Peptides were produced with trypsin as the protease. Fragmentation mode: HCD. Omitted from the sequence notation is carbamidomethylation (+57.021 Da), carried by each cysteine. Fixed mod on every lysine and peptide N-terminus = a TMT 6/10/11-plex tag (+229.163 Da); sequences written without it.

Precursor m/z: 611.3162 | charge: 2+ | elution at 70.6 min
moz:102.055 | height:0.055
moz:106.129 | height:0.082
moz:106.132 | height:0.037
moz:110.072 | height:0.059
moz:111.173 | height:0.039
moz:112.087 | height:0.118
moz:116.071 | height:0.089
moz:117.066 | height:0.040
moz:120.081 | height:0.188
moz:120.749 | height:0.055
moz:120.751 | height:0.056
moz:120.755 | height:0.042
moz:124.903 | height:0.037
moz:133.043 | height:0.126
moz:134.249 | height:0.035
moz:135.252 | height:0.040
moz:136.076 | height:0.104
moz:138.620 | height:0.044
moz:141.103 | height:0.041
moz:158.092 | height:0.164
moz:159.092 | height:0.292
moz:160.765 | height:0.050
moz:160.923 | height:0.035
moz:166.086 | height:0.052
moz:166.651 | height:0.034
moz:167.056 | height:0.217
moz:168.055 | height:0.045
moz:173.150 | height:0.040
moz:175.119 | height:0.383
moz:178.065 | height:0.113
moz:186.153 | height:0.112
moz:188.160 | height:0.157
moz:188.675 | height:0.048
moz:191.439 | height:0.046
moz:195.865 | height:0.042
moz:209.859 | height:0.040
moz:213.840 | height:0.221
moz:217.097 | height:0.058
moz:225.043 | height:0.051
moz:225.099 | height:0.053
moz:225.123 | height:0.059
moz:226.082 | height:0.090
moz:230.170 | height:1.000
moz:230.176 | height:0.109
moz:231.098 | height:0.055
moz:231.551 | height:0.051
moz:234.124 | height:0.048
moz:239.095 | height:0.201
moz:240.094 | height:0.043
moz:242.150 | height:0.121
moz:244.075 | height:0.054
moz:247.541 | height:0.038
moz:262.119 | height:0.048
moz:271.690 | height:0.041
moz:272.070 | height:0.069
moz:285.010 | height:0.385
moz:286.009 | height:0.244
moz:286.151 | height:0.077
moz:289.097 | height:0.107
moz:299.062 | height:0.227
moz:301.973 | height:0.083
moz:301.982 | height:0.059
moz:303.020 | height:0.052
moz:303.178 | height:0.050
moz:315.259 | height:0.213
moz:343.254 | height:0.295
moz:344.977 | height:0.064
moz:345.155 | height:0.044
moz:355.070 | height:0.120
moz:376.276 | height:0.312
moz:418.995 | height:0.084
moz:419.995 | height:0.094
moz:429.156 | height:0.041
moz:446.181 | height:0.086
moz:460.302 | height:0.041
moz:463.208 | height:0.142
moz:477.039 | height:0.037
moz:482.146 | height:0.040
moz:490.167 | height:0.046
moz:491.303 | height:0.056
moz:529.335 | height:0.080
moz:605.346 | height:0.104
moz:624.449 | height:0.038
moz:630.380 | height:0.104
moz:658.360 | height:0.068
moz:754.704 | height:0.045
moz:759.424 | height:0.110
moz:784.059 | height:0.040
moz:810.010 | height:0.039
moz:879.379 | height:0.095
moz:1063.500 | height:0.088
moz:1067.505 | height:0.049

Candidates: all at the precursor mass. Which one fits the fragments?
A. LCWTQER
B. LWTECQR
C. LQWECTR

B.

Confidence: 99%
Matched peaks:
mz,ion
102.055,immonium E
112.087,immonium R-NH3
133.043,immonium C(cam)
158.092,y1-NH3
159.092,immonium W
175.119,y1
230.170,whole tag
286.151,y2-NH3
303.178,y2
315.259,a1
343.254,b1
446.181,y3-NH3
463.208,y3
529.335,b2
630.380,b3
759.424,b4
879.379,y6